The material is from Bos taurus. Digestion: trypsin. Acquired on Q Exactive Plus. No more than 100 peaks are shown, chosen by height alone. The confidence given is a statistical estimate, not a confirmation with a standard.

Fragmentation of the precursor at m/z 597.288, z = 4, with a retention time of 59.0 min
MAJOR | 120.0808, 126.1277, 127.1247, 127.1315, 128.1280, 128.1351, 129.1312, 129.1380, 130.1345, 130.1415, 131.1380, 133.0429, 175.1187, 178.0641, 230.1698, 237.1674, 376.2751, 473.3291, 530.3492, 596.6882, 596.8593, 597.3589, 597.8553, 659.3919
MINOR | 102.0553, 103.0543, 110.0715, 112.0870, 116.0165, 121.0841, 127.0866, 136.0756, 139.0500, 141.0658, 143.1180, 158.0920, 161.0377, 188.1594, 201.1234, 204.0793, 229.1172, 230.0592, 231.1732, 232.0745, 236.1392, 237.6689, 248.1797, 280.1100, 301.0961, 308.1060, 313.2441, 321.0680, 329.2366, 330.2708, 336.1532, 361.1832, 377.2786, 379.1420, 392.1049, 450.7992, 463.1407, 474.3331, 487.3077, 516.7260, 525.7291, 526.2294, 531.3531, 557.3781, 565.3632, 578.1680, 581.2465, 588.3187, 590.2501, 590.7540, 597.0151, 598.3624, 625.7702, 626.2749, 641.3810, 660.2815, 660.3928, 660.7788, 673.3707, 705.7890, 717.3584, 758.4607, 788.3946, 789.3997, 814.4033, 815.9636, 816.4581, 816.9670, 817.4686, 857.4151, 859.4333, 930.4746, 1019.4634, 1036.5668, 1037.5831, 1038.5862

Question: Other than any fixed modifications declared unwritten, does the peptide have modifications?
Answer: Yes, it bears carbamidomethylation on C1, carbamidomethylation on C2, a TMT 6/10/11-plex tag on K7, carbamidomethylation on C10 and a TMT 6/10/11-plex tag on K17.

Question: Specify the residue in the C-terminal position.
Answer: Lysine, i.e. K.

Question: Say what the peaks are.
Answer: y1 (376.28), y2 (473.33), y2²⁺ (237.17), y3 (530.35), y4 (659.39), y5 (758.46), b2 (321.07), b3 (392.10), b4 (463.14), b5 (578.17), b7²⁺ (525.73), b8²⁺ (590.25), b9²⁺ (625.77), b10²⁺ (705.79), y4-H2O (641.38), b7-H2O²⁺ (516.73), b8-H2O²⁺ (581.25), a1 (133.04), internal-VE-CO (201.12), internal-C[+57.0215]A-CO (204.08), internal-VE (229.12), internal-C[+57.0215]A (232.07), internal-C[+57.0215]F-CO (280.11), internal-C[+57.0215]F (308.11), internal-AC[+57.0215]F (379.14), internal-K[+229.1629]E (487.31), internal-DDK[+229.1629] (588.32), internal-DK[+229.1629]EA (673.37), internal-DDK[+229.1629]E (717.36), imm E (102.06), imm F (120.08), cleaved tag (230.17), reporter (126.13), reporter (127.12), reporter (127.13), reporter (128.13), reporter (128.14), reporter (129.13), reporter (129.14), reporter (130.13), reporter (130.14), reporter (131.14), imm F+i (121.08), cleaved tag+i (231.17), y2²⁺+i (237.67), y1+i (377.28), y2+i (474.33), b7²⁺+i (526.23), y3+i (531.35), b8²⁺+i (590.75), b9²⁺+i (626.27), y4+i (660.39)

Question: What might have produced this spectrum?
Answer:
- C[+57.0215]C[+57.0215]AADDK[+229.1629]EAC[+57.0215]FAVEGPK[+229.1629] - confident